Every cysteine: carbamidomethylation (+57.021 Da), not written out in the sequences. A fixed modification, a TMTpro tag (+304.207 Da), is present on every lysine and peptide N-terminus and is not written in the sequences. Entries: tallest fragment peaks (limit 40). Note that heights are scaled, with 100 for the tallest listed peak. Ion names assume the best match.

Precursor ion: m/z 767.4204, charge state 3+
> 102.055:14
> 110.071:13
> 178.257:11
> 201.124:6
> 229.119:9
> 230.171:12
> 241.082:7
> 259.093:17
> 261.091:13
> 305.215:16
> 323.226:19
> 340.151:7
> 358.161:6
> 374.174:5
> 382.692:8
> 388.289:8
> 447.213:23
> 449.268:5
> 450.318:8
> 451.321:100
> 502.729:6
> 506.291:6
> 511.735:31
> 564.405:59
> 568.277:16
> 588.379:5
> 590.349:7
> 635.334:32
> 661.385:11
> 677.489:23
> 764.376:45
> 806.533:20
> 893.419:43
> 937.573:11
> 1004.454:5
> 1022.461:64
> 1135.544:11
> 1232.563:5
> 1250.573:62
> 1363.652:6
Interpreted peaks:
y1 +K 451.321
y2 +L 564.405
y3 +L 677.489
y4 +E 806.533
y5 +M 937.573
b2 +GS 449.268
b3 +G 506.291
b4 +E 635.334
b5 +E 764.376
b6 +E 893.419
b7 +E 1022.461
b8 +I 1135.544
b9 +D 1250.573
b10 +I 1363.652
b7-H2O 1004.454
b9-H2O 1232.563
internal ID-CO 201.124
internal ID 229.119
internal EE-H2O 241.082
internal EE 259.093
internal ME 261.091
internal EID-H2O 340.151
internal EID 358.161
internal IME 374.174
Imm-E 102.055
tag ion 305.215
Likeliest peptide: GSGEEEEIDIMELLK [90%]
Calculated mass: 2299.2114 Da
Bonds covered: 13 of 14
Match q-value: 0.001
Protein: Titin (Ttn, A2ASS6)
Position in protein: 9458-9472
Observed mass: 2299.239 Da
Order not fixed by the main ion series: G1-S2

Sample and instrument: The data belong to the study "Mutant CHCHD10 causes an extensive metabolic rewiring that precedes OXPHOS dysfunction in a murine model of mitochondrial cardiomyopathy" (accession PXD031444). Derived from Mus musculus. Experimental condition: material: heart. Digestion protease: trypsin. Acquired on Orbitrap Fusion Lumos with HCD.